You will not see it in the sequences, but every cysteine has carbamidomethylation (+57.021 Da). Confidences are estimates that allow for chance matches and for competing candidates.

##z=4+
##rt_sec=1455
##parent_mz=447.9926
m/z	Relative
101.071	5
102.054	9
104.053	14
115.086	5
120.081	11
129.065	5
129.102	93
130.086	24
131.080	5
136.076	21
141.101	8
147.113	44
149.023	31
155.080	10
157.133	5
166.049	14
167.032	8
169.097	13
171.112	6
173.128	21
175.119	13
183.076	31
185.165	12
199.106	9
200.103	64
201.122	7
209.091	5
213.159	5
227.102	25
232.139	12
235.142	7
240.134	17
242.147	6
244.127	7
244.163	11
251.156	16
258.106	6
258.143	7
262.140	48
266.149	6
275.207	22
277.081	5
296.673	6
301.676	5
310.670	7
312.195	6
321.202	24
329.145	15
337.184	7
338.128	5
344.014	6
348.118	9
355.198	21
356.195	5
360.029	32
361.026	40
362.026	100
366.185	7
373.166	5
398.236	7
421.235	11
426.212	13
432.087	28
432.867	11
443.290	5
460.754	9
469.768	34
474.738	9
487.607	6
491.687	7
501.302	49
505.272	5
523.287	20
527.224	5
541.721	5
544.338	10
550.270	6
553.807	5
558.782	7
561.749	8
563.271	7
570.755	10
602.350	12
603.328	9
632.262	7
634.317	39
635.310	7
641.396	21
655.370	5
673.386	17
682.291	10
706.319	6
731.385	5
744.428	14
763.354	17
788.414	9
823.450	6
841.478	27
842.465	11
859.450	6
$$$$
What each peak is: 101.07 [immonium Q], 102.05 [immonium E], 129.10 [y1-H2O], 130.09 [y1-NH3], 147.11 [y1], 183.08 [b2-NH3], 200.10 [b2], 240.13 [internal PAA], 242.15 [y4-H2O++], 244.13 [internal AAT], 251.16 [y4++], 266.15 [internal PAP], 275.21 [y2], 301.68 [y5++], 329.15 [b3], 337.18 [internal APPA], 355.20 [internal PEK], 421.24 [y8++], 426.21 [b8++], 469.77 [y9++], 474.74 [b9++], 487.61 [y14+++], 501.30 [y4], 523.29 [internal PEKPA], 550.27 [b11-NH3++], 553.81 [y11++], 558.78 [b11++], 602.35 [y5], 655.37 [y6-H2O], 673.39 [y6], 744.43 [y7], 763.35 [b7-NH3], 841.48 [y8], 859.45 [y16++]
Match: AQEPEKPAPPAATPEKK [0.99]
Monoisotopic mass: 1787.9418 Da
Error: -0.3 ppm
Intensity explained: 43%
From protein: Selenoprotein H (AXG93_17s1070, A0A176VHG2)
Residues: 90-106
Order not fixed by the main ion series: P4-K6, P7-A8, P14-E15

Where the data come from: The analysed material came from Marchantia polymorpha. Conditions of this sample: run type: fraction series; material: thallus with rhizoids; pooled conditions: Tak-1, Tak-2, Mpfer-1, Mpmri-1; extract: strong cation exchange fractionation; fraction: SCX fraction 6. Peptides were produced with trypsin as the protease. Note that the data were acquired on Q Exactive Plus with HCD fragmentation.